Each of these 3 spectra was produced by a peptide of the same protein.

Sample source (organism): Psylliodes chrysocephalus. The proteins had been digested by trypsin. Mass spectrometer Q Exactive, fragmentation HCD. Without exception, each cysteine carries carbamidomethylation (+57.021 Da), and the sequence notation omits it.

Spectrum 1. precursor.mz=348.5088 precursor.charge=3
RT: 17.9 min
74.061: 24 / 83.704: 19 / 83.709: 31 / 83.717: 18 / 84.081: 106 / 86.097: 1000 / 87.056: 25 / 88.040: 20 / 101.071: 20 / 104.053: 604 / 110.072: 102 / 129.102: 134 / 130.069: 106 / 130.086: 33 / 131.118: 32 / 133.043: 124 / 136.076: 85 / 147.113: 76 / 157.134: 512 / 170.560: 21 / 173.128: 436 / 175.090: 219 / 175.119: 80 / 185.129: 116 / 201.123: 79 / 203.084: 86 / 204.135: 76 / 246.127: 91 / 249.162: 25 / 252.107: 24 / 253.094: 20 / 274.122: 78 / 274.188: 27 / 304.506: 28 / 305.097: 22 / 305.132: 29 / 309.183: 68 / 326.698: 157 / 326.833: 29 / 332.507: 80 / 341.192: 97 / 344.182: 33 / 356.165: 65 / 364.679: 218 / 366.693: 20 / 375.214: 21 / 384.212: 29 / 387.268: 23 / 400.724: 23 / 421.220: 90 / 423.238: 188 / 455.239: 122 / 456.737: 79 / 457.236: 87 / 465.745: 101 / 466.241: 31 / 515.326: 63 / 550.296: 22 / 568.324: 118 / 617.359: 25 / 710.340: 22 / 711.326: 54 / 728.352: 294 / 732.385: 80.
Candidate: MAICINHGK - 0.99
Fragment matches: 74.06 is y1++ | 84.08 is K-NH3 immonium | 86.10 is L/I immonium | 87.06 is N immonium | 104.05 is M immonium | 110.07 is H immonium | 129.10 is y1-H2O | 130.09 is y1-NH3 | 133.04 is C(cam) immonium | 147.11 is y1 | 157.13 is AI-CO internal | 175.09 is a2 | 185.13 is AI internal | 203.08 is b2 | 204.14 is y2 | 246.13 is IC-CO internal | 252.11 is NH internal | 274.12 is IC internal | 341.19 is y3 | 356.17 is y6-NH3++ | 364.68 is y6++ | 421.22 is y7++ | 455.24 is y4 | 456.74 is y8++ | 457.24 is y8++ M+1 | 568.32 is y5 | 711.33 is y6-NH3 | 728.35 is y6

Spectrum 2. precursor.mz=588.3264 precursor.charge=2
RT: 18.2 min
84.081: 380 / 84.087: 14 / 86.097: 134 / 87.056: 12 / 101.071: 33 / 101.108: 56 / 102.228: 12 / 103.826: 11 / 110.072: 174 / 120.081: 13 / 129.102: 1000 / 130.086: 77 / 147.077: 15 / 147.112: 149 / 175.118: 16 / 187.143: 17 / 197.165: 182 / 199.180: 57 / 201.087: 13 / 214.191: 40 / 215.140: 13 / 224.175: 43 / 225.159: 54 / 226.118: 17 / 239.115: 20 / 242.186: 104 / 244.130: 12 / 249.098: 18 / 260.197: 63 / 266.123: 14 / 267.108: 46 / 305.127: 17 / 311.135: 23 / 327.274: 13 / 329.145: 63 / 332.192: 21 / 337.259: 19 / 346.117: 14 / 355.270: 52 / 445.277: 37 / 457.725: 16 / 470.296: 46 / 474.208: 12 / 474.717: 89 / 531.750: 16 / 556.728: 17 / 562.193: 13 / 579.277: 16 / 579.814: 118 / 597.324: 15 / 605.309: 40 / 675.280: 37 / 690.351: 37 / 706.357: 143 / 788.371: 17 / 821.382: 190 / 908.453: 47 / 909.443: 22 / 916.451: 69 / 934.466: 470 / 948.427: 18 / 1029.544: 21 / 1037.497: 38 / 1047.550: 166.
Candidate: KIIDTCGQIK - 0.99
Fragment matches: 84.08 is K-NH3 immonium | 86.10 is L/I immonium | 101.07 is Q immonium | 101.11 is a1 | 129.10 is y1-H2O | 130.09 is y1-NH3 | 147.11 is y1 | 214.19 is a2 | 224.18 is b2-H2O | 225.16 is b2-NH3 | 242.19 is b2 | 260.20 is y2 | 327.27 is a3 | 337.26 is b3-H2O | 346.12 is CGQ internal | 355.27 is b3 | 445.28 is y4 | 470.30 is b4 | 579.81 is p-NH3++ | 605.31 is y5 | 706.36 is y6 | 821.38 is y7 | 916.45 is b8 | 934.47 is y8 | 1029.54 is b9 | 1047.55 is y9

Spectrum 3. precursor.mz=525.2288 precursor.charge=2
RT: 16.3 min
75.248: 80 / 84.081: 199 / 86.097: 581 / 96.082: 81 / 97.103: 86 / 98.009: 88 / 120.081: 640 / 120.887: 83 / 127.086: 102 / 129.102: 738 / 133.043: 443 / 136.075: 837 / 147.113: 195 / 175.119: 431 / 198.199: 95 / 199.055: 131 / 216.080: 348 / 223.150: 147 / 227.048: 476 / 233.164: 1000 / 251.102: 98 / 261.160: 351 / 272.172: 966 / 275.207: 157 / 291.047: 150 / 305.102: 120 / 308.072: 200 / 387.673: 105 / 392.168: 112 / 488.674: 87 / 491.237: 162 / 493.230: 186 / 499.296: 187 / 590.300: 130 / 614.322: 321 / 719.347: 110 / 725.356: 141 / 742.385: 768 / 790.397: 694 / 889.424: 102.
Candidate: CM[+15.9949]QDNLPR - 0.99
Fragment matches: 86.10 is L/I immonium | 133.04 is a1 | 175.12 is y1 | 272.17 is y2 | 308.07 is b2 | 493.23 is p-CH4SO++ | 499.30 is y4 | 614.32 is y5 | 725.36 is y6-NH3 | 742.39 is y6 | 889.42 is y7

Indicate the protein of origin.
Uncharacterized protein (PSYICH_LOCUS1980, A0A9P0G516).

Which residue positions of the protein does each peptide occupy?
MAICINHGK (62-70), KIIDTCGQIK (100-109), CMQDNLPR (123-130).

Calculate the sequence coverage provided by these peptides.
Sequence coverage is 20% (27 of 137 residues).